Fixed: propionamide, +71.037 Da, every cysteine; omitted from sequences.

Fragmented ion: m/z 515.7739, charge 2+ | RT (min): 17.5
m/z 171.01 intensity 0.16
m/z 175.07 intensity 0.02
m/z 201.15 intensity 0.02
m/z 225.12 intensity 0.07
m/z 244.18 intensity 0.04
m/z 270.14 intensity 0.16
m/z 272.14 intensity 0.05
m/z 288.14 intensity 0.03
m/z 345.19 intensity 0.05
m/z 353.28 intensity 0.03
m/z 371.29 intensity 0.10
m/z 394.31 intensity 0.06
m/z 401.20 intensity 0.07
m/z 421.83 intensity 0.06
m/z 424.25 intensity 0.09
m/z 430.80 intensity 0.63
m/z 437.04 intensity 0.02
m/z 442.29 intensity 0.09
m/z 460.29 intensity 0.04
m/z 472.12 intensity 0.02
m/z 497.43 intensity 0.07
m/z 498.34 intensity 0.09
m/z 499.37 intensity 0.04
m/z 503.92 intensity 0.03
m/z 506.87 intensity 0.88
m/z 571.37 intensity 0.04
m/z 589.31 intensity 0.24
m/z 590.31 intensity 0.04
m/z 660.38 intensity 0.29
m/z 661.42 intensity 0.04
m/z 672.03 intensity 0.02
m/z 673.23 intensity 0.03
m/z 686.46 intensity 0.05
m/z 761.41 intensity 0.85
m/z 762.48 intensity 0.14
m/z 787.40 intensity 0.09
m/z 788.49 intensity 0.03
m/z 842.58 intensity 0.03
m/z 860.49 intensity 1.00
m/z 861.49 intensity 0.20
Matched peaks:
y2	244.18
y3	345.19
y4	460.29
y5	589.31
y6	660.38
y7	761.41
y8	860.49
y8^2	430.80
b2	171.01
b3	270.14
b4	371.29
b5	442.29
b7	686.46
b8	787.40
y8-H2O	842.58
b4-H2O	353.28
b5-H2O	424.25
parent-H2O^2	506.87
y5+i	590.31
y6+i	661.42
y7+i	762.48
b8+i	788.49
y8+i	861.49
Candidates:
1. AVVTAEDTPK, secure
Modified residues: none; Calculated monoisotopic mass: 1029.5342 Da; Matched intensity: 88%; Bond coverage: 7 of 9; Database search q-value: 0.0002; Precursor neutral mass: 1029.533 Da; Order not shown by the fragments: A1-V2, P9-K10

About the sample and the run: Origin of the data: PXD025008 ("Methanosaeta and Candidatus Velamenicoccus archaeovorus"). Sample conditions: run type: fraction series; organism: Methanosaeta and Candidatus Velamenicoccus archaeovorus (enrichment culture); material: cells; medium: methanogenic medium with limonene as carbon source; extract: 10 000 S pellet (10kS cells); fraction: gel slice 02. Digested with trypsin. The instrument was LTQ Orbitrap Velos, and the fragmentation method was CID. Expect fragment mass errors of up to 0.5 m/z.